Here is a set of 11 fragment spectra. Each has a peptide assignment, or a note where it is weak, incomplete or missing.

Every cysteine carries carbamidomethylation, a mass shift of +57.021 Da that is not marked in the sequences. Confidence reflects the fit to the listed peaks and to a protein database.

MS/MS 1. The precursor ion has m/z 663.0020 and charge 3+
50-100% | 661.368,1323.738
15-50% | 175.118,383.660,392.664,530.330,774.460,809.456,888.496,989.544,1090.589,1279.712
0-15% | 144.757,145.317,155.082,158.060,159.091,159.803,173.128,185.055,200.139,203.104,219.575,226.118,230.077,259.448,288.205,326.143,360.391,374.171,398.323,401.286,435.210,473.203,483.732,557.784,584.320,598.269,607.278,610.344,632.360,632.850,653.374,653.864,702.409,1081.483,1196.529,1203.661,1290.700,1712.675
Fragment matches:
- y1, 175.118
- y2, 288.205
- y3, 401.286
- y4, 530.330
- y5, 661.368
- y6, 774.460
- y7, 888.496
- y8, 989.544
- y9, 1090.589
- y10, 1203.661
- y11, 1290.700
- b7-17(2+), 383.660
- b10-17, 1081.483
- b11-17(2+), 598.269
- internal-TT, 203.104
- internal-IME, 374.171
Top candidate: NNKDSHSLTTNIMEILR as its M+1 isotope - probable, 85%
Calculated monoisotopic mass: 1985.0000 Da

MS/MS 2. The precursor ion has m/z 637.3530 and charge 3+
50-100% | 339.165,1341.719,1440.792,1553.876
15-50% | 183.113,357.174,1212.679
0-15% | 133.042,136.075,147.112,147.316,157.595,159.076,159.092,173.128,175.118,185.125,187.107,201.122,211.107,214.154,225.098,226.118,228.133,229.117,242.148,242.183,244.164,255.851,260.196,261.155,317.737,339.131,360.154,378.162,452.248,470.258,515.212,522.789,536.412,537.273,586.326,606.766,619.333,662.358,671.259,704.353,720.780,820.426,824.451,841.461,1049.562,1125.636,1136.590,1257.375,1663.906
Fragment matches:
- y1, 175.118
- y6, 586.326
- y13, 1212.679
- y14, 1341.719
- y15, 1440.792
- y16, 1553.876
- y17(2+), 841.461
- b2, 229.117
- b3, 357.174
- b4, 470.258
- y14-18(2+), 662.358
- y17-18, 1663.906
- b2-18, 211.107
- b3-18, 339.165
- b4-18, 452.248
- a2, 201.122
- internal-TG, 159.076
- internal-QL-28, 214.154
- internal-QP, 226.118
- internal-VQ, 228.133
- internal-QL, 242.148
Top candidate: EVQLVETGGGLIQPGGSLR - probable, 90%
Calculated monoisotopic mass: 1909.0269 Da
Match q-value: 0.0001

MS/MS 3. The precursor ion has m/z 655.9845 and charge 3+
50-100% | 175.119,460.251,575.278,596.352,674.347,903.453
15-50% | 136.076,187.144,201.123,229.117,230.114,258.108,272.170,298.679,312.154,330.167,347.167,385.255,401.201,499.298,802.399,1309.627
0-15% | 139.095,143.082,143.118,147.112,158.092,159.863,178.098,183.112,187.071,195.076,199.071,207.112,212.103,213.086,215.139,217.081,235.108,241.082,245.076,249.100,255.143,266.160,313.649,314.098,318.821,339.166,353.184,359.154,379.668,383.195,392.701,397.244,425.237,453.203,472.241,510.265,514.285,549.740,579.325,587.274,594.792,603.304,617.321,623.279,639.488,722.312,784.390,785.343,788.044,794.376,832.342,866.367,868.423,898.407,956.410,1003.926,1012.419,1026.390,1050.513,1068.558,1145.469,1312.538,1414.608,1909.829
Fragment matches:
- y1, 175.119
- y3, 347.167
- y4, 460.251
- y5, 575.278
- y6, 674.347
- y7, 802.399
- y8, 903.453
- y9, 1050.513
- b2, 229.117
- b3, 330.167
- b5, 514.285
- y1-17, 158.092
- y7-18, 784.390
- y7-18(2+), 392.701
- b3-18, 312.154
- b4-18, 425.237
- b9-18, 898.407
- a2, 201.123
- internal-AA, 143.082
- internal-AD, 187.071
- internal-TI-28, 187.144
- internal-DT-18, 199.071
- internal-SF-28, 207.112
- internal-TQ-18, 212.103
- internal-TI, 215.139
- internal-DT, 217.081
- internal-TQ, 230.114
- internal-SF, 235.108
- internal-DE, 245.076
- internal-AAD, 258.108
- internal-DTIA, 401.201
Top candidate: IDTIAADESFTQVDIGDR - confident, 99%
Calculated monoisotopic mass: 1964.9327 Da
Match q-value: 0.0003

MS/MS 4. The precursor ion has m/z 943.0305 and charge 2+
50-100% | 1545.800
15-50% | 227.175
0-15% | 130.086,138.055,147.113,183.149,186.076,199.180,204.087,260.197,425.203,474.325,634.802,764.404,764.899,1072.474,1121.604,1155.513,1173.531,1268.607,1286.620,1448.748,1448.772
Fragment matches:
- y1, 147.113
- y2, 260.197
- y4, 474.325
- y11, 1121.604
- y14, 1448.748
- y15, 1545.800
- b2, 227.175
- y1-17, 130.086
- y15-18(2+), 764.404
- a2, 199.180
- internal-PPTE, 425.203
- y15-18(2+) iso1, 764.899
Top candidate: LLLPPTESGSESSITILK - probable, 90%
Calculated monoisotopic mass: 1884.0456 Da
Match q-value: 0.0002

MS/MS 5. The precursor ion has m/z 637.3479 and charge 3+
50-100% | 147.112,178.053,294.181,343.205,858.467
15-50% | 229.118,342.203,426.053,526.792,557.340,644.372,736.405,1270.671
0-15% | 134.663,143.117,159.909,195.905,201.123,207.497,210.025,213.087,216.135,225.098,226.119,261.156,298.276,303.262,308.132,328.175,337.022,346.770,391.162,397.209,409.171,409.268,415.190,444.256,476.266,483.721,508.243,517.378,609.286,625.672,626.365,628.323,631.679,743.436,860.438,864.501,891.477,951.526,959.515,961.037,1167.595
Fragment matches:
- y1, 147.112
- y6, 736.405
- y7, 864.501
- y8, 951.526
- y8(2+), 476.266
- y9(2+), 526.792
- y10, 1167.595
- b3, 343.205
- b4, 444.256
- b5, 557.340
- b6, 644.372
- b7, 743.436
- b8, 858.467
- b9, 959.515
- b6-18, 626.365
- b12-18, 1270.671
- parent-17(3+), 631.679
- internal-VT, 201.123
- internal-SK, 216.135
Top candidate: SRVTISVDTSKNQFSLK - confident, 99%
Calculated monoisotopic mass: 1909.0269 Da
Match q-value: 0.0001

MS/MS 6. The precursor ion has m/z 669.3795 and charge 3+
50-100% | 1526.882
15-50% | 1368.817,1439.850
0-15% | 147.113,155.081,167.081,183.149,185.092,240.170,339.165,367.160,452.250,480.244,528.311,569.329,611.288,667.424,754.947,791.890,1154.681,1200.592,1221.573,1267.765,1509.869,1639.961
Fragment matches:
- y6, 667.424
- y9(2+), 528.311
- y10, 1154.681
- y11, 1267.765
- y12, 1368.817
- y13, 1439.850
- y14, 1526.882
- y15, 1639.961
- b4, 367.160
- b5, 480.244
- y10-17(2+), 569.329
- a2, 185.092
- a4, 339.165
- a5, 452.250
- internal-GP, 155.081
Top candidate: (pyro)-QTGPISATLVMTRPIKGPR - probable, 90%
Calculated monoisotopic mass: 2005.1143 Da
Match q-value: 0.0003

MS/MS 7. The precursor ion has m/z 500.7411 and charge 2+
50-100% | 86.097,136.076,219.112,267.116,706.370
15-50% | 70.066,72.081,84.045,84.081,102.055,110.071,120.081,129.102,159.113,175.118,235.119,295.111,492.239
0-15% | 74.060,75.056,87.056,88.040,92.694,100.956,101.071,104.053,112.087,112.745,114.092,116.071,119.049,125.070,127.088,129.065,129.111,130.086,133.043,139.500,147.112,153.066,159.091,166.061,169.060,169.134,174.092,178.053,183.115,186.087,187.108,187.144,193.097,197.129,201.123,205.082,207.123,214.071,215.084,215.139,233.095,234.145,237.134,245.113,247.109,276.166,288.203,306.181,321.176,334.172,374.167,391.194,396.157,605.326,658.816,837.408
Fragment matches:
- y1, 175.118
- y3, 391.194
- y4, 492.239
- y5, 605.326
- y6, 706.370
- y7, 837.408
- b2, 295.111
- b3, 396.157
- y3-17, 374.167
- a2, 267.116
- internal-TI-28, 187.144
- internal-TI-18, 197.129
- internal-MT-18, 215.084
- internal-TI, 215.139
- internal-MT, 233.095
- imm T, 74.060
- imm E-18, 84.045
- imm L/I, 86.097
- imm E, 102.055
- imm M, 104.053
- imm R-17, 112.087
- imm Y, 136.076
Top candidate: YMTITSER - confident, 99%
Calculated monoisotopic mass: 999.4695 Da
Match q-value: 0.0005

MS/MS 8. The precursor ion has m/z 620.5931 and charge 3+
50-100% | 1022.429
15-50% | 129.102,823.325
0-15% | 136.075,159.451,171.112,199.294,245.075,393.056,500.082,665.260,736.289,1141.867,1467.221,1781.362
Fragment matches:
- b6, 823.325
- b12(2+), 736.289
- y1-18, 129.102
- imm Y, 136.075
Top candidate: YQHFSCYSDPEGNQK - possible, 60%

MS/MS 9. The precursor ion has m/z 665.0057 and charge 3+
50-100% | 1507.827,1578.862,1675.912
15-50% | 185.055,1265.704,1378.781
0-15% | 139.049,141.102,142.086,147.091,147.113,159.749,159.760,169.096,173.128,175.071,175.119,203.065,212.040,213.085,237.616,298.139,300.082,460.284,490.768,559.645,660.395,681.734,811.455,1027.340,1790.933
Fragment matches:
- y1, 175.119
- y10, 1265.704
- y11, 1378.781
- y12, 1507.827
- y13, 1578.862
- y14, 1675.912
- y15, 1790.933
- b2, 203.065
- b2-18, 185.055
- b3-18, 300.082
- a2, 175.071
- internal-PA-28, 141.102
- internal-PA, 169.096
- internal-DP, 213.085
- internal-PAE, 298.139
Top candidate: DSDPAELTVFERPTFLR - probable, 90%
Calculated monoisotopic mass: 1991.9953 Da
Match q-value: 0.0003

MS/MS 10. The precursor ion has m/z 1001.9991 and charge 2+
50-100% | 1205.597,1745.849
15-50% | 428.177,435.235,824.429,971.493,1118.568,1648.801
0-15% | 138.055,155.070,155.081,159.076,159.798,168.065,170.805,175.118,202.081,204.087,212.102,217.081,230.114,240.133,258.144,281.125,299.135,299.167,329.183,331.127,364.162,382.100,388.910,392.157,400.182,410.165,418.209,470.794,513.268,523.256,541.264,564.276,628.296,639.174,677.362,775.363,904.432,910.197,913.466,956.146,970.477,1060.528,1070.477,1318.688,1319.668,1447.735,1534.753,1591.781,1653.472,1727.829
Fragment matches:
- y1, 175.118
- y3, 435.235
- y4, 564.276
- y5, 677.362
- y6, 824.429
- y7, 971.493
- y8, 1118.568
- y9, 1205.597
- y10, 1318.688
- y11, 1447.735
- y12, 1534.753
- y13, 1591.781
- y14, 1648.801
- y15, 1745.849
- b2, 159.076
- b3, 258.144
- y3-17, 418.209
- y15-18, 1727.829
- b3-18, 240.133
- internal-PG, 155.081
- internal-GGS, 202.081
- internal-PGG, 212.102
- internal-SE, 217.081
- internal-PGGS, 299.135
- internal-GGSE, 331.127
- internal-PGGSE, 428.177
- internal-PGGSEI, 541.264
Top candidate: TGVPGGSEISFFFLEPYR - confident, 99%
Calculated monoisotopic mass: 2001.9836 Da
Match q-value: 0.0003

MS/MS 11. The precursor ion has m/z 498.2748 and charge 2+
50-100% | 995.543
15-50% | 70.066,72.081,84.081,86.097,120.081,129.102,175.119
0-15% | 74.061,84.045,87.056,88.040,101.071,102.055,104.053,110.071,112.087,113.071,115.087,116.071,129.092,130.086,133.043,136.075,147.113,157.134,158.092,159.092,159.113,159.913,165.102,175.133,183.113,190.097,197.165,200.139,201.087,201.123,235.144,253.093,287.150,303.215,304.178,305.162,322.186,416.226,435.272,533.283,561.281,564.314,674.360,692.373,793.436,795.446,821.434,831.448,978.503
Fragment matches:
- y1, 175.119
- y2, 322.186
- y3, 435.272
- y4, 564.314
- y5, 692.373
- b2, 304.178
- b4, 561.281
- b5, 674.360
- b6, 821.434
- y1-17, 158.092
- y2-17, 305.162
- y6-17, 831.448
- y6-17(2+), 416.226
- b2-17, 287.150
- a4, 533.283
- a6, 793.436
- parent, 995.543
- imm E-18, 84.045
- imm L/I, 86.097
- imm Q, 101.071
- imm E, 102.055
- imm R-17, 112.087
- imm F, 120.081
Top candidate: FRQELFR - confident, 99%
Calculated monoisotopic mass: 994.5348 Da
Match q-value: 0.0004

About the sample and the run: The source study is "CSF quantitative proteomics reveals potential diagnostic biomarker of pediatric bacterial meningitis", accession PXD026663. The specimen is from Homo sapiens. Label-free proteomics of cerebrospinal fluid from children with bacterial meningitis, viral meningitis and non-infected hospital controls. The aim is to find proteins that distinguish bacterial meningitis from the other groups as diagnostic biomarkers. The proteins were cleaved with trypsin. Instrument of acquisition: Q Exactive. Processing: isotope clusters collapsed and converted to charge 1; other peaks left as measured.